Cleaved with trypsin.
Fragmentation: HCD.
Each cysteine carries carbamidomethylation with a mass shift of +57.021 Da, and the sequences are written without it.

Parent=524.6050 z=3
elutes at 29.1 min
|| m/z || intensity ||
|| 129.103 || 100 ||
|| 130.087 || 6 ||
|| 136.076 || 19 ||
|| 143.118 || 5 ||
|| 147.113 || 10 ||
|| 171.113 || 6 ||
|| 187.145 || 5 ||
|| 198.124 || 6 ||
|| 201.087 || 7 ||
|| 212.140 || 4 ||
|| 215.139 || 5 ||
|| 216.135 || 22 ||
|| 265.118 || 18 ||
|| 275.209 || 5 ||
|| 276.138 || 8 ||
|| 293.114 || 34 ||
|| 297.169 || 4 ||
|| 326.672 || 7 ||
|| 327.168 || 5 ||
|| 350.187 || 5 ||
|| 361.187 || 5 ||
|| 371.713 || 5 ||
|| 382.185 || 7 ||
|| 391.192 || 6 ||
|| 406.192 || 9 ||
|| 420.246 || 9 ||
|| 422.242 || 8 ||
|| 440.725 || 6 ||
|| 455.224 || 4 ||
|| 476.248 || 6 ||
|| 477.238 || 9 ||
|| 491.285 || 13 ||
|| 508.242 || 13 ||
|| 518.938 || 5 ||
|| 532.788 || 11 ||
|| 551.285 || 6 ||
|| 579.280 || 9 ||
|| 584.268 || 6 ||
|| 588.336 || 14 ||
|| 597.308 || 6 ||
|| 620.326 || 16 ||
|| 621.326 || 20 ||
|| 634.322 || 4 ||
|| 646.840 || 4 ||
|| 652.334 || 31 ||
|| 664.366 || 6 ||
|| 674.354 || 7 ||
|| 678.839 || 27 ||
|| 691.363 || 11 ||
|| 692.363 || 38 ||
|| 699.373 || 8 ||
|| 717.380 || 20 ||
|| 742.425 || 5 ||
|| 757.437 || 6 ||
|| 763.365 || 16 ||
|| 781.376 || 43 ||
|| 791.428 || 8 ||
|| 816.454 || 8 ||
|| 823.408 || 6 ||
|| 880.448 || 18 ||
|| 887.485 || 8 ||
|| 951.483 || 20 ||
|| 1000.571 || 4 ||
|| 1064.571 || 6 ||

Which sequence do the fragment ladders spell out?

Precursor neutral mass is 1570.793 Da (m/z 524.6050, charge state 3+).

Here is the y series, read from the C-terminus and starting from water plus a proton (19.018):
y1 147.113: +128.095 = K
y2 275.209: +128.096 = K
y3 422.242: +147.033 = M(+15.99)
y4 551.285: +129.043 = E
y5 652.334: +101.049 = T
y6 781.376: +129.042 = E
y7 880.448: +99.072 = V
y8 951.483: +71.035 = A
y9 1064.571: +113.088 = L/I
The gap from the last y ion to the whole peptide (MH+) is 507.23, which corresponds to a gap (residues unknown)

From the N-terminus, the b series, with one proton (1.007) as its origin:
b2 216.135: +215.128 = a gap, perhaps K + S
b4 508.242: +292.107 = a gap, perhaps E + Y
b5 621.326: +113.084 = L/I
b6 692.363: +71.037 = A
b7 791.428: +99.065 = V

Putting the steps together: [215.128 Da][292.107 Da]LAVETEM[Oxidation]KK. This is not a full sequence. Leu and Ile weigh the same, so both are written L.

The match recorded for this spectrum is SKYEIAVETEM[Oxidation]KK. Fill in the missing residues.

SK weighs 215.127, for the gap of 215.128.
YE weighs 292.106, for the gap of 292.107.
The whole peptide comes to 1570.791 Da, against 1570.793 measured.

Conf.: confident, 99%
Identified fragments:
  129.103 y1-H2O+
  130.087 y1-NH3+
  136.076 immonium Y
  143.118 int AV-CO
  147.113 y1+
  171.113 int AV
  198.124 b2-H2O+
  216.135 b2+
  265.118 int YE-CO
  275.209 y2+
  276.138 int M[Oxidation]K
  293.114 int YE
  326.672 y5++
  361.187 b3-H2O+
  382.185 y6-H2O++
  391.192 y6++
  422.242 y3+
  440.725 y7++
  476.248 y8++
  477.238 int YEIA
  508.242 b4+
  532.788 y9++
  551.285 y4+
  588.336 y5-CH4SO+
  597.308 y10++
  621.326 b5+
  634.322 y5-H2O+
  646.840 y11-CH4SO++
  652.334 y5+
  664.366 a6+
  674.354 b6-H2O+
  678.839 y11++
  692.363 b6+
  717.380 y6-CH4SO+
  763.365 y6-H2O+
  781.376 y6+
  791.428 b7+
  880.448 y7+
  887.485 y8-CH4SO+
  951.483 y8+
  1000.571 y9-CH4SO+
  1064.571 y9+